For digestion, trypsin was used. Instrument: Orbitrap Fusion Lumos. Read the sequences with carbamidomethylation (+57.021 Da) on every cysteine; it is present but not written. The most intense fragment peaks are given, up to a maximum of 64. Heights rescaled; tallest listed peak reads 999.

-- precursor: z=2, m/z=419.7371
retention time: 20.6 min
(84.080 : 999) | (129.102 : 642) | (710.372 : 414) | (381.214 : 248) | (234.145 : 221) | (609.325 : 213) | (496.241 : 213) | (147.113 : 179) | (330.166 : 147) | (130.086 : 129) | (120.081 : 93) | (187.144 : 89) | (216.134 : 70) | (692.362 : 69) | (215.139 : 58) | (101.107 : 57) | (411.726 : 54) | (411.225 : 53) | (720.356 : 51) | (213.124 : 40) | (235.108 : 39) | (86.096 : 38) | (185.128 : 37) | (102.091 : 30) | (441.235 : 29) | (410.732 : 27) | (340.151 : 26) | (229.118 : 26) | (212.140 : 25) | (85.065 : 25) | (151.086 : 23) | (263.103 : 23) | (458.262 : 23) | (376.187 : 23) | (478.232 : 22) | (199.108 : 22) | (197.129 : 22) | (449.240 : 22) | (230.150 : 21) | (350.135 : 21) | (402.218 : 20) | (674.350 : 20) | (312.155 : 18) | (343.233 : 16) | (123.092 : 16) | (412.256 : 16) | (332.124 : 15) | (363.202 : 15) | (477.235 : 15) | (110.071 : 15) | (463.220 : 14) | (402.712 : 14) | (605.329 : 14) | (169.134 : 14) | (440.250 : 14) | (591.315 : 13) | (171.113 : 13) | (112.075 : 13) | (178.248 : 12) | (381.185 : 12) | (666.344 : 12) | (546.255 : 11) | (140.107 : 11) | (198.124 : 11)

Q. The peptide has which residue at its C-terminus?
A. Lysine, symbol K.

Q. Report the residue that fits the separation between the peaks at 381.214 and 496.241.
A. They sit 115.027 apart, and that matches aspartate (D) (residue mass 115.027).

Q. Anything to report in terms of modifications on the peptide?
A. Modifications to report: none.

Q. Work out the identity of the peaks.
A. 147.11 -> y1 +K | 234.15 -> y2 +S | 381.21 -> y3 +F | 496.24 -> y4 +D | 609.33 -> y5 +I | 710.37 -> y6 +T | 230.15 -> b2 +KT | 343.23 -> b3 +I | 458.26 -> b4 +D | 605.33 -> b5 +F | 692.36 -> b6 +S | 129.10 -> y1-H2O | 130.09 -> y1-NH3 | 216.13 -> y2-H2O | 363.20 -> y3-H2O | 478.23 -> y4-H2O | 591.32 -> y5-H2O | 212.14 -> b2-H2O | 213.12 -> b2-NH3 | 440.25 -> b4-H2O | 441.24 -> b4-NH3 | 674.35 -> b6-H2O | 101.11 -> a1 | 410.73 -> parent-H2O^2+ | 411.23 -> parent-NH3^2+ | 187.14 -> int TI-CO | 197.13 -> int TI-H2O | 215.14 -> int TI | 229.12 -> int ID | 235.11 -> int FS | 263.10 -> int DF | 312.16 -> int TID-H2O | 330.17 -> int TID | 332.12 -> int DFS-H2O | 350.14 -> int DFS | 376.19 -> int IDF | 463.22 -> int IDFS | 477.24 -> int TIDF | 84.08 -> K-NH3 immonium | 86.10 -> L/I immonium | 120.08 -> F immonium | 411.73 -> parent-NH3^2+ isotope

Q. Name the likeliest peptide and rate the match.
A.
- KTIDFSK [99%]